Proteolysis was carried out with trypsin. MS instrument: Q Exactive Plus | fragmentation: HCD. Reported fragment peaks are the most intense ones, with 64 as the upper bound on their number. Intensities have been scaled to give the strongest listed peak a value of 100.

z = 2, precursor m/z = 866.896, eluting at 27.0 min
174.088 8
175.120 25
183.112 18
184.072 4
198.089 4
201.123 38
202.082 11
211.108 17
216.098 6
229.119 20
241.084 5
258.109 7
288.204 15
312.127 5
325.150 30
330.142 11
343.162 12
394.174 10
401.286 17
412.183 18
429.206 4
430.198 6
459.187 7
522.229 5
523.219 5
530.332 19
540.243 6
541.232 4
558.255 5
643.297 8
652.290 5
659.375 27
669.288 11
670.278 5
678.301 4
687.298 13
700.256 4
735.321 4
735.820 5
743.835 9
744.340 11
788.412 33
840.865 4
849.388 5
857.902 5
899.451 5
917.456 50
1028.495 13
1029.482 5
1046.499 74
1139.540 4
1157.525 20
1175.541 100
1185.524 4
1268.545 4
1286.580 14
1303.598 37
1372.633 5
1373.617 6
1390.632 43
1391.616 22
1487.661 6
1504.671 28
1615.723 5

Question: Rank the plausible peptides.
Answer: EVNSQEEEEEELLR
Confidence: 99%

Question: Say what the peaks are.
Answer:
y1: 175.120
y2: 288.204
y3: 401.286
y4: 530.332
y5: 659.375
y6: 788.412
y7: 917.456
y8: 1046.499
y9: 1175.541
y10: 1303.598
y11: 1390.632
y12: 1504.671
b2: 229.119
b3: 343.162
b4: 430.198
b5: 558.255
b6: 687.298
y7-H2O: 899.451
y8-H2O: 1028.495
y8-NH3: 1029.482
y9-H2O: 1157.525
y10-NH3: 1286.580
y10-H2O(2+): 643.297
y11-H2O: 1372.633
y11-NH3: 1373.617
y12-NH3: 1487.661
y12-H2O(2+): 743.835
y12-NH3(2+): 744.340
b2-H2O: 211.108
b3-H2O: 325.150
b4-H2O: 412.183
b5-H2O: 540.243
b5-NH3: 541.232
b6-H2O: 669.288
b6-NH3: 670.278
a2: 201.123
precursor-H2O(2+): 857.902
internal NS-CO: 174.088
internal NS-H2O: 184.072
internal SQ-H2O: 198.089
internal NS: 202.082
internal SQ: 216.098
internal QE: 258.109
internal NSQ: 330.142
internal NSQE: 459.187

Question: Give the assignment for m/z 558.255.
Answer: Identity of m/z 558.255: b5 - the first 5 residues (EVNSQ), charge 1+.

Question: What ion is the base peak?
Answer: The ion y9 gives the peak at m/z 1175.541; it corresponds to the last 9 residues (EEEEEELLR), charge 1+.

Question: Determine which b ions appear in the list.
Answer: b2, b3, b4, b5 and b6.

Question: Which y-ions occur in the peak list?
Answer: y1, y2, y3, y4, y5, y6, y7, y8, y9, y10, y11 and y12.